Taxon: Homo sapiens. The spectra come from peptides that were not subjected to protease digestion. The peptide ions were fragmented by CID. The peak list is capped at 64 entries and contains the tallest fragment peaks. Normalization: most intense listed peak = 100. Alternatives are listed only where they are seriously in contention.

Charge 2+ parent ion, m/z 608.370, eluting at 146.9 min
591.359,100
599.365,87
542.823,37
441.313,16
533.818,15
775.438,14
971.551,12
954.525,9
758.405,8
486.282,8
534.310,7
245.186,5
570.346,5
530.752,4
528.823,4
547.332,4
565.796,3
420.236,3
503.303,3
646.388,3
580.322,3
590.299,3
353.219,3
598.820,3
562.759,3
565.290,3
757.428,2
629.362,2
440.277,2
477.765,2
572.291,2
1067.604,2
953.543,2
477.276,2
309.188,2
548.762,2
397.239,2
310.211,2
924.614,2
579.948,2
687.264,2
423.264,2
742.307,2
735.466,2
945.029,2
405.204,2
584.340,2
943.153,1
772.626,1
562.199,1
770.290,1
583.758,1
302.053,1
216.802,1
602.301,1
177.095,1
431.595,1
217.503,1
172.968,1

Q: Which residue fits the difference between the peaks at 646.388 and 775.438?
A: For a gap of 129.050, the match is glutamate (E), with residue mass 129.043.

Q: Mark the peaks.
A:
245.186: y2 +LL
441.313: y4 +PV
570.346: y5 +E
924.614: y8 +KLL
646.388: b5
775.438: b6 +E
971.551: b8 +PV
486.282: b8++
542.823: b9++ +L
629.362: b5-NH3
757.428: b6-H2O
758.405: b6-NH3
953.543: b8-H2O
954.525: b8-NH3
477.276: b8-H2O++
477.765: b8-NH3++
1067.604: b9-NH3
533.818: b9-H2O++
534.310: b9-NH3++
599.365: p-H2O++
310.211: int PVL

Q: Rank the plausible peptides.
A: QYKLLEPVLL
Probability correct: 99%

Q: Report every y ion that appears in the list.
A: y2, y4, y5 and y8.

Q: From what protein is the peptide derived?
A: Small ribosomal subunit protein uS9 (RPS16, P62249), residues 48 to 57.

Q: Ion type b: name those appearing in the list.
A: b5, b6, b8 and b9.